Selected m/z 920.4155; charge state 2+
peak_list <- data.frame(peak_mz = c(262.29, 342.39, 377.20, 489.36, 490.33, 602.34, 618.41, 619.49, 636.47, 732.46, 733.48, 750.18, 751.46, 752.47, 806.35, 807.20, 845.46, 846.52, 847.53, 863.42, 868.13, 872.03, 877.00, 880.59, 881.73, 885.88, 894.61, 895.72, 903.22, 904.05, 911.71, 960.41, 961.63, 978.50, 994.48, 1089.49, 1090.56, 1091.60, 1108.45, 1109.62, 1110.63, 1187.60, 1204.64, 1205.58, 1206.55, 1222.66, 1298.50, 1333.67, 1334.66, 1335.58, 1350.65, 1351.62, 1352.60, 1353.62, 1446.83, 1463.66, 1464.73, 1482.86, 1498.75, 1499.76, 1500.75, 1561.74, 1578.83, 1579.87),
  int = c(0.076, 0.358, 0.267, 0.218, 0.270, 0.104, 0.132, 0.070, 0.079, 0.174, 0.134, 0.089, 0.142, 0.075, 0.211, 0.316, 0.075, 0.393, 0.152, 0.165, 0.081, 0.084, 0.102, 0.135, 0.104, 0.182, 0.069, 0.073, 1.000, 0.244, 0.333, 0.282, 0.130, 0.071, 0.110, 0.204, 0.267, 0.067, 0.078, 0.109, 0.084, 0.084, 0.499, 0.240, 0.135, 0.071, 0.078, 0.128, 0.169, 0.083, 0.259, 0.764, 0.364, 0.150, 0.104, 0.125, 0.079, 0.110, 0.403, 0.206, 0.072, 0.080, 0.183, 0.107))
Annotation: 262.29: y2, 377.20: y3, 490.33: y4, 732.46: y6, 846.52: y7, 960.41: y8, 1089.49: y9, 1204.64: y10, 1351.62: y11, 1498.75: y12, 750.18: y12++, 342.39: b3, 489.36: b4, 636.47: b5, 751.46: b6, 880.59: b7, 994.48: b8, 1108.45: b9, 1222.66: b10, 1350.65: b11, 1463.66: b12, 1578.83: b13, 1187.60: y10-NH3, 1334.66: y11-NH3, 1090.56: b9-H2O, 1561.74: b13-NH3, 618.41: y5 or b5-H2O, 863.42: b7-NH3 or y14++, 1333.67: b11-NH3 or y11-H2O, 911.71: precursor-H2O++, 752.47: b6 M+1, 847.53: y7 M+1, 1335.58: y11-NH3 M+1, 1352.60: y11 M+1, 1464.73: b12 M+1, 1499.76: y12 M+1, 1579.87: b13 M+1
Top hit: NNLFFDENNNQIDSR (0.99)
Molecular formula: C77H114N24O29; Theoretical neutral mass: 1838.8184 Da; Cleavages seen: 11 of 14; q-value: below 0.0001; Neutral mass: 1838.816 Da; Stretches of unproven order: N1-L3, S14-R15

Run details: Species in the dataset: Bathymodiolus thermophilus and Bathymodiolus azoricus. Protein digestion was performed with trypsin. Fragment tolerance: 0.5 m/z.